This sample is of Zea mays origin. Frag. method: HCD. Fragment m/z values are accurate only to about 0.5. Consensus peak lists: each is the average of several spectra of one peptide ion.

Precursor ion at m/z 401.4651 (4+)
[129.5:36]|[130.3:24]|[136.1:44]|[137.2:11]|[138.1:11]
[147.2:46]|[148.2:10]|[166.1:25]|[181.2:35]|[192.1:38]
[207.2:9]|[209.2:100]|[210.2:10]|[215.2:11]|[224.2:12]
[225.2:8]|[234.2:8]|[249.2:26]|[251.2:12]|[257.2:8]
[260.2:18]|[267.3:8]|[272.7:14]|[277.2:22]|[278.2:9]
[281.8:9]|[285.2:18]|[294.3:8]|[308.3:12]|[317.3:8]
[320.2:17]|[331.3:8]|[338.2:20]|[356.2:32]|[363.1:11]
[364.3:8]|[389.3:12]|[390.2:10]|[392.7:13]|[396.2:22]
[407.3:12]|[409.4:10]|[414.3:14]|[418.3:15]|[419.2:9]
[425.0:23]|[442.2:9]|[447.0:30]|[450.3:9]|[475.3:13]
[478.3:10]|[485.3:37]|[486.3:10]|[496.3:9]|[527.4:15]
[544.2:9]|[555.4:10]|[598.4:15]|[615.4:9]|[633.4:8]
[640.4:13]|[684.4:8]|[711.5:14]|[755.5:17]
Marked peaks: 209.2 = b2, 147.2 = y1, 485.3 = b4, 181.2 = a2, 356.2 = b3, 447.0 = y8(2+), 338.2 = b3-H2O, 260.2 = y2, 755.5 = y7, 418.3 = y4, 598.4 = b5, 711.5 = b6, 555.4 = y5, 486.3 = b4 13C, 331.3 = y3, 684.4 = y6
Peptide: AHFEILHAEHSAIK (near certain)
Mods: none | Chemical formula: C73H111N21O20 | Calculated mass: 1601.8314 Da | Explained intensity: 38% | Cleavages seen: 12 of 13 | Order taken from the database: A1-H2